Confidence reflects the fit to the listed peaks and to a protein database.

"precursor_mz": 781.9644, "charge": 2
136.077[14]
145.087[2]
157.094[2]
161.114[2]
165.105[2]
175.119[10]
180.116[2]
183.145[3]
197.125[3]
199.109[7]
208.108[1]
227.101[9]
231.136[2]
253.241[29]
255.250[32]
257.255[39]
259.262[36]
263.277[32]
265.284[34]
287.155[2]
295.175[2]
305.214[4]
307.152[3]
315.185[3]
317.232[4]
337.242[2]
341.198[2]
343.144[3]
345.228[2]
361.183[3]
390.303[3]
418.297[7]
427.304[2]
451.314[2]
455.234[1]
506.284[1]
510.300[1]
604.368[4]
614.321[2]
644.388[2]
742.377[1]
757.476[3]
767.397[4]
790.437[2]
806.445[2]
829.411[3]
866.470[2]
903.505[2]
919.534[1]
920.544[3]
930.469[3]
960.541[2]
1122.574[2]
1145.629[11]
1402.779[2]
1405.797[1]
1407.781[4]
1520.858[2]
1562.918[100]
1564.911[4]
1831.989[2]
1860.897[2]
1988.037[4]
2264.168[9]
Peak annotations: Y immonium at 136.077, y1 at 175.119, cleaved tag at 305.214, a1 at 390.303, b1 at 418.297, b3 at 644.388, b4 at 757.476, y6 at 806.445, y7 at 919.534, b5 at 920.544, y9 at 1145.629, prec at 1562.918
Peptide: [+304.2071]-LPEIYVQLQR (strong, 90%)
Mods: a TMTpro tag on the N-terminus; Monoisotopic mass: 1561.9153 Da; Share of listed intensity explained: 33%

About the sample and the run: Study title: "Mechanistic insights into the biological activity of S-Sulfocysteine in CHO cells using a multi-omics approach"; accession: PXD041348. Sample source (organism): Cricetulus griseus. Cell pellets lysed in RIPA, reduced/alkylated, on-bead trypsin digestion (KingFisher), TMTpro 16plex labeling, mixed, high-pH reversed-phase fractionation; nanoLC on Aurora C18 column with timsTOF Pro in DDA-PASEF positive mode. Protease for the digest: trypsin. Instrument for these spectra: timsTOF Pro.